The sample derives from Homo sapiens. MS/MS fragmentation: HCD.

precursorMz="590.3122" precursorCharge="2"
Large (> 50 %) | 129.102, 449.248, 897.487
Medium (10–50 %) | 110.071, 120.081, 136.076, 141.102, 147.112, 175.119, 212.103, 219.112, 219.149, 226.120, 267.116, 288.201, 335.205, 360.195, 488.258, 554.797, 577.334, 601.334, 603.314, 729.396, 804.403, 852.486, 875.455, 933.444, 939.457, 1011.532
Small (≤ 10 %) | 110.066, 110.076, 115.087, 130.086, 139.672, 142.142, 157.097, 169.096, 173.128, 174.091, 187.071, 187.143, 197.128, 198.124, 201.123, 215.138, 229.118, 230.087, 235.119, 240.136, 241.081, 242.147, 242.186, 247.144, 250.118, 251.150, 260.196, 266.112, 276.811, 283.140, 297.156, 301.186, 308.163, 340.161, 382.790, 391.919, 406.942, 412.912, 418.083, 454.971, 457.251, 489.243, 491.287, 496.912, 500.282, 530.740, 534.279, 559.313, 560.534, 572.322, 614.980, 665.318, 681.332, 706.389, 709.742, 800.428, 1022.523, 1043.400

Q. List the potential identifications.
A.
#1 APNPAQLQGQR (confidence 99%)

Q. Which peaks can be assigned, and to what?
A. 141.102 = a2, 169.096 = b2, 175.119 = y1, 266.112 = b3-NH3, 283.140 = b3, 297.156 = internal PAQ, 360.195 = y3, 449.248 = y8++, 488.258 = y4, 554.797 = y10++, 601.334 = y5, 729.396 = y6, 800.428 = y7, 897.487 = y8, 1011.532 = y9

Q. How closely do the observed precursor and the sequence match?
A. The calculated value is m/z 590.3151, and the resulting error is -4.9 ppm.

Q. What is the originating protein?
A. Transcriptional repressor p66-beta (GATAD2B, Q8WXI9), residues 267 to 277.